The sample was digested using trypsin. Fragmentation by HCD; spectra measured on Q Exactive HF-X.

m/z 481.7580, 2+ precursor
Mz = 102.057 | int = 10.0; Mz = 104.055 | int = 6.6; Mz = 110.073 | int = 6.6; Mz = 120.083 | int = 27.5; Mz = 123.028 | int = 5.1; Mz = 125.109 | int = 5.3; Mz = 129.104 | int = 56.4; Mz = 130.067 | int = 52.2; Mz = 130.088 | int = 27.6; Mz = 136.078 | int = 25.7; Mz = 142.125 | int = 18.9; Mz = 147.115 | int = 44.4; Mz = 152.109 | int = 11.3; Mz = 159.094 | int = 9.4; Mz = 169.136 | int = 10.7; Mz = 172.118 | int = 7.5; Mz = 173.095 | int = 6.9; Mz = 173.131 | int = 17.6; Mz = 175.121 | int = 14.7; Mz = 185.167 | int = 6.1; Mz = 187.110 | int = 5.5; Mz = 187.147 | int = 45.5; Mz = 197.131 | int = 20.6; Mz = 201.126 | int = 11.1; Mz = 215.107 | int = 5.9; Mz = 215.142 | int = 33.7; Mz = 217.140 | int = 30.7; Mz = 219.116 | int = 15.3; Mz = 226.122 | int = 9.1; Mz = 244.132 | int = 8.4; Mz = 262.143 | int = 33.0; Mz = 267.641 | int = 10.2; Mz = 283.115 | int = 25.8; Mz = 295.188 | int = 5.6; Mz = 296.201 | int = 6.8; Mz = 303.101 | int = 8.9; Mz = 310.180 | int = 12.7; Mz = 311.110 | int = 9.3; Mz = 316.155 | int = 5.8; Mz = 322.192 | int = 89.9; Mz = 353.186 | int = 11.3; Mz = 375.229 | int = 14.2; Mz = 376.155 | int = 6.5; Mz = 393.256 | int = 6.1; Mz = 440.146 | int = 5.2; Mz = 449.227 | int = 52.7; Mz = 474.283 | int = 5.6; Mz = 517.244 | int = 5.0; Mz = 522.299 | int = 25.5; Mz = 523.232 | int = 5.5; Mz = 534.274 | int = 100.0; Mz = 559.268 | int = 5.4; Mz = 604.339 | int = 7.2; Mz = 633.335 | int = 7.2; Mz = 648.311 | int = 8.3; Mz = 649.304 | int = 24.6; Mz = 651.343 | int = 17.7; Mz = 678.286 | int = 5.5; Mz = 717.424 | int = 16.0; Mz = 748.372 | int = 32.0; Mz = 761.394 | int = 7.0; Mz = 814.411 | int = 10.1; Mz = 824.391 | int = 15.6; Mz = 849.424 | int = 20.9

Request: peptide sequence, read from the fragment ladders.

Converting the precursor at m/z 481.7580 (2+) to neutral mass gives 961.501 Da.

y ladder as read from the C-terminus, with water plus a proton (19.018) as the base:
y1 175.121: +156.103 = R
y2 322.192: +147.071 = F
y4 534.274: +212.082 = a gap that could be D + P
y5 649.304: +115.030 = D
y6 748.372: +99.068 = V
y7 849.424: +101.052 = T
Last y -> MH+ (whole peptide): 113.08 = L/I

Reading, N- to C-terminus: LTVD<212.082>FR (unresolved stretches are given as masses). Any L could be I.

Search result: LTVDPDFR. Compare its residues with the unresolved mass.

212.082 Da is PD, whose residues add up to 212.080.
Calculated mass 961.487 Da; observed 961.501 Da.

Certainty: 0.99
Fragment annotation:
120.083 → immonium F
175.121 → y1
187.147 → a2
197.131 → b2-H2O
215.142 → b2
267.641 → y4 2+
296.201 → b3-H2O
316.155 → int TVD
322.192 → y2
517.244 → y4-NH3
534.274 → y4
649.304 → y5
748.372 → y6
849.424 → y7